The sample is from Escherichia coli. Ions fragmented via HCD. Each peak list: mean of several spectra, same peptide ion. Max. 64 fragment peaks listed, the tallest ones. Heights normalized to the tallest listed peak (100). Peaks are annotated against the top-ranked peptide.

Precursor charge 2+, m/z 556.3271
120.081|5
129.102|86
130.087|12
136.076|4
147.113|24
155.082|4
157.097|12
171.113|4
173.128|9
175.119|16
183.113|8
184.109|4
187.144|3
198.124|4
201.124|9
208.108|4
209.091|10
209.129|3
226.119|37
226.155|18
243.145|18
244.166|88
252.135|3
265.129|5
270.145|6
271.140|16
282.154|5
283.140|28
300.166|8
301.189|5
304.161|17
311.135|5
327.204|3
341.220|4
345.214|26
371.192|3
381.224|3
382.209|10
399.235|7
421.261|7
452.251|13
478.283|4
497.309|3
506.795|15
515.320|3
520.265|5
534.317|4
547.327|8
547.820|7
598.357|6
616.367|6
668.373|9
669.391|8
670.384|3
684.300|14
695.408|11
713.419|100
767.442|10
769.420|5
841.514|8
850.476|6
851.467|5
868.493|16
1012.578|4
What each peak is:
129.102 → a2
130.087 → y1-17
147.113 → y1
157.097 → b2
171.113 → AV internal
173.128 → VT-28 internal
183.113 → VT-18 internal
201.124 → VT internal
226.155 → y2-18
243.145 → a3
244.166 → y2
252.135 → PTA-18 internal
270.145 → PTA internal
271.140 → b3
300.166 → GNK internal
327.204 → y3-18
345.214 → y3
381.224 → b4-18
382.209 → b4-17
399.235 → b4
421.261 → y8^2
478.283 → y9^2
497.309 → y5-18
506.795 → y10^2
515.320 → y5
547.327 → precursor-18^2
547.820 → precursor-17^2
598.357 → y6-18
616.367 → y6
668.373 → b7
695.408 → y7-18
713.419 → y7
767.442 → b8
841.514 → y8
850.476 → b9-18
851.467 → b9-17
868.493 → b9
1012.578 → y10
Assignment: VGNKPTAVTPK (prob. 0.99)
PTMs: none | Theoretical neutral mass: 1110.6397 Da | Matched intensity: 73% | Bonds covered: 10 of 10 | Stretches of unproven order: none